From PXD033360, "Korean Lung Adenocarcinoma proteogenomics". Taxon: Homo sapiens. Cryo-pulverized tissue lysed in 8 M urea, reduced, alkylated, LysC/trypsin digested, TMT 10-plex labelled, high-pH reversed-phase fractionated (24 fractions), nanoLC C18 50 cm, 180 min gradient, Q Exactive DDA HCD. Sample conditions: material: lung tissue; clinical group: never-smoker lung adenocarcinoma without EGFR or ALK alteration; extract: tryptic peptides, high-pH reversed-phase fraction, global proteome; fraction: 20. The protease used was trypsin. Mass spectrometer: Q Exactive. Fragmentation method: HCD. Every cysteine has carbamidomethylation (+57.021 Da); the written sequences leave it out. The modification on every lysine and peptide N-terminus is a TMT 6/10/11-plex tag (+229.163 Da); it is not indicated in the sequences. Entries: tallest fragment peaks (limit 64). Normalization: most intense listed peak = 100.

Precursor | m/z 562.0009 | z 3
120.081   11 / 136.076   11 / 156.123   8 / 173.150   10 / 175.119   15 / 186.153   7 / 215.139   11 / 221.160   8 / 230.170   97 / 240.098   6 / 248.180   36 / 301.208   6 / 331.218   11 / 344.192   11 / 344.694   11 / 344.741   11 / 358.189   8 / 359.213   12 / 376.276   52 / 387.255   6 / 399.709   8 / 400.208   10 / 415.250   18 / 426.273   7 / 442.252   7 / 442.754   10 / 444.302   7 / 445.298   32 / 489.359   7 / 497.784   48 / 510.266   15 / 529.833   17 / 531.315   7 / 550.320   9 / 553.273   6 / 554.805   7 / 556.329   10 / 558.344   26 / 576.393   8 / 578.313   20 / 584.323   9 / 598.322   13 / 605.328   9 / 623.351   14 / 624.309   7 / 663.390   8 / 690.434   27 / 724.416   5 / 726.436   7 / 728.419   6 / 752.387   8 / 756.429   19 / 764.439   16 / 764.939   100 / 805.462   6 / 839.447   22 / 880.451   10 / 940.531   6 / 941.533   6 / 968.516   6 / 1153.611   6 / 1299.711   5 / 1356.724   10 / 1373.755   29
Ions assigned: Y immonium at 136.08, tag ion at 230.17, a1 at 331.22, b1 at 359.21, y1 at 376.28, y2 at 489.36, b4^2 at 497.78, b5^2 at 554.81, p-17^3 at 556.33, y3 at 576.39, b6^2 at 598.32, y7^2 at 663.39, y4 at 690.43, y5 at 805.46, y6 at 968.52
Candidate peptides:
  EKYDNSLK (high, 99%)
Chemical formula: C67[13C]12H129N14[15N]3O22
Monoisotopic mass: 1682.9812 Da
Bonds covered: 7 of 7
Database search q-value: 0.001
Protein: Glyceraldehyde-3-phosphate dehydrogenase (GAPDH, P04406)
Observed mass: 1682.981 Da
Cleavage: one end was not made by the enzyme
Order taken from the database: none